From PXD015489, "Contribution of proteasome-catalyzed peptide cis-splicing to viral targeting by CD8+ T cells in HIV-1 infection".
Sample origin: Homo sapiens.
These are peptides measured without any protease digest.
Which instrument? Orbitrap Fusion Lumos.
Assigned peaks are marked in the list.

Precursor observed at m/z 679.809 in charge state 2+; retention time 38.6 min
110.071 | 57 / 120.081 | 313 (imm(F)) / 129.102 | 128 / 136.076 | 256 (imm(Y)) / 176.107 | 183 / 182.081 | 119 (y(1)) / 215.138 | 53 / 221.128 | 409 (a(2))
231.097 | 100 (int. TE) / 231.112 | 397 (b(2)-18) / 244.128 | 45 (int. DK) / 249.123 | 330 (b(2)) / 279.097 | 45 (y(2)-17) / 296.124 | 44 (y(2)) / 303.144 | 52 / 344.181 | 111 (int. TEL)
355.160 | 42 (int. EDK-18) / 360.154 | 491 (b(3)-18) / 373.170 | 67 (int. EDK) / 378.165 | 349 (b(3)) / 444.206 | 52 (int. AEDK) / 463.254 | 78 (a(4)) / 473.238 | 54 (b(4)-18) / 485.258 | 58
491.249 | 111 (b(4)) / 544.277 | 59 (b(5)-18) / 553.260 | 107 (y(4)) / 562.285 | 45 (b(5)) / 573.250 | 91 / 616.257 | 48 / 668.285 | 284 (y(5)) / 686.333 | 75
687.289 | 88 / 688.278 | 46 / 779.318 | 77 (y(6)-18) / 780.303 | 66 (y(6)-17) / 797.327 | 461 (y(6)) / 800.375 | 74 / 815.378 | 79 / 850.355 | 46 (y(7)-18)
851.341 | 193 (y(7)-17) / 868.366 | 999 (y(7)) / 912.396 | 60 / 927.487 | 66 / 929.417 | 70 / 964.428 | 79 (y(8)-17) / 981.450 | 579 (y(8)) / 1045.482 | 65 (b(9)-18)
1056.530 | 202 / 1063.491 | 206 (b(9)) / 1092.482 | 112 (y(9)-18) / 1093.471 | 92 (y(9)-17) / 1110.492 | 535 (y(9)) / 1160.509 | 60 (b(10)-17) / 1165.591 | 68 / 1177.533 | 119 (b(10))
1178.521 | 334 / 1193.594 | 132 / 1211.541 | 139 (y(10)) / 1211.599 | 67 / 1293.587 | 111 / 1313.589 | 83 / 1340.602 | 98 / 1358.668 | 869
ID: FTELAEDKENY (high, 99%)
Mods: none
Calculated monoisotopic mass: 1357.6038 Da
Share of listed intensity explained: 71%
Backbone bonds with an ion: 9 of 10
Stretches of unproven order: K8-E9